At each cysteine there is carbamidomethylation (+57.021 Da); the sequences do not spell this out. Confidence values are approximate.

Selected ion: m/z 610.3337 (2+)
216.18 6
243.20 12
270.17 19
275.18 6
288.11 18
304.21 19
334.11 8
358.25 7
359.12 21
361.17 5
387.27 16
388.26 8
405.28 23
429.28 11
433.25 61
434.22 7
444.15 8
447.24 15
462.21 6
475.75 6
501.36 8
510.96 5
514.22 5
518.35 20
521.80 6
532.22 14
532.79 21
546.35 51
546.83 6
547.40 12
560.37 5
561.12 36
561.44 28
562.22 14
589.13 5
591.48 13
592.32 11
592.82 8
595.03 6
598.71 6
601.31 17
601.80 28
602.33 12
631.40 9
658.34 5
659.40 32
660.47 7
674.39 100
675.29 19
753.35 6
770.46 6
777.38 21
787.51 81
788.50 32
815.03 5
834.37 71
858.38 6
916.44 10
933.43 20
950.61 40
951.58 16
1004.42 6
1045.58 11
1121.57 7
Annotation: 304.21 [y2], 561.44 [y4], 674.39 [y5], 787.51 [y6], 950.61 [y7], 475.75 [y7^2+], 270.17 [b3], 546.35 [b5], 659.40 [b6], 916.44 [b8], 1045.58 [b9], 405.28 [a4], 518.35 [a5], 433.25 [y3 or b4], 601.31 [parent-H2O^2+], 660.47 [b6 isotope], 675.29 [y5 isotope], 788.50 [y6 isotope], 951.58 [y7 isotope]
Proposed sequence: VGLYILQEER
Reliability: 0.99
Mods: none
Elemental formula: C55H90N14O17
Share of listed intensity explained: 52%
Backbone bonds with an ion: 6 of 9
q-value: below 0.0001
Protein match: PDZ domain-containing protein (AB1Y20_016815, A0AB34ICC3)
Residues the ladder does not order: V1-L3, Q7-E8

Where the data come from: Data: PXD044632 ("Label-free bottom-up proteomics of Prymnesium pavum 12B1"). Species sampled: Prymnesium parvum. The sample: strain: 12B1; material: lyophilized cell pellet; extract: tryptic peptides (urea/SDS lysate). The enzyme used for digestion was trypsin. The instrument in this experiment was Orbitrap Fusion; ions were fragmented by CID. The fragment scans are low resolution (about ±0.5 m/z).